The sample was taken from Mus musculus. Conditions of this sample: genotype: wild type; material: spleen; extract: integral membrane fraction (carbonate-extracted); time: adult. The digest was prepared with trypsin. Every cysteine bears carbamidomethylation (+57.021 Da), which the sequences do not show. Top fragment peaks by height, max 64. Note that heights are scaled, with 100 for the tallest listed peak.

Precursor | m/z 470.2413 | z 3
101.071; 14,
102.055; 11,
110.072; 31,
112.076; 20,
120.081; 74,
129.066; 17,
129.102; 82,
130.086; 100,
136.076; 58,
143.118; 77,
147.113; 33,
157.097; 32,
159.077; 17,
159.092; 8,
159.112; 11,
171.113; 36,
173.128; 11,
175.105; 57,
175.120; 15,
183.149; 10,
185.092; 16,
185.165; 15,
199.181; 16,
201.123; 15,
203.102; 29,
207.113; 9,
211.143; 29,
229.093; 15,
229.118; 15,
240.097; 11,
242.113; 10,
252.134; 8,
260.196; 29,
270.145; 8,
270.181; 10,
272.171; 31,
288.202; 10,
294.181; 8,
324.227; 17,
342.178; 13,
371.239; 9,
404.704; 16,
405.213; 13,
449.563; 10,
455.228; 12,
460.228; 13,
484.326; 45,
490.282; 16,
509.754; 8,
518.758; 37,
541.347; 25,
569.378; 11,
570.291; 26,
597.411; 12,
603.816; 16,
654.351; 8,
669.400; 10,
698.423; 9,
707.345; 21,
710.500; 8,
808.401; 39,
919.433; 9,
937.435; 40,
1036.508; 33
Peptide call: TTGIVETHFT(fo)FK (90%)
Mods: formylation on T10
Chemical formula: C65H97N15O20
Calculated monoisotopic mass: 1407.7034 Da
Mass error: -1.0 ppm
Backbone bonds with an ion: 8 of 11
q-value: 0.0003
Measured neutral mass: 1407.702 Da
Stretches of unproven order: G3-I4, F9-T10
Identified fragments: E immonium at 102.055 | H immonium at 110.072 | F immonium at 120.081 | y1-H2O at 129.102 | y1-NH3 at 130.086 | internal-GI-CO at 143.118 | y1 at 147.113 | internal-TG at 159.077 | internal-GI at 171.113 | a2 at 175.105 | b2-H2O at 185.092 | internal-VE-CO at 201.123 | b2 at 203.102 | internal-VE at 229.118 | b3-H2O at 242.113 | internal-GIV at 270.181 | y2 at 294.181 | y6²⁺ at 404.704 | y3-H2O at 405.213 | y8-H2O²⁺ at 509.754 | y8²⁺ at 518.758 | y4 at 570.291 | y10²⁺ at 603.816 | y5 at 707.345 | y6 at 808.401 | y7-H2O at 919.433 | y7 at 937.435 | y8 at 1036.508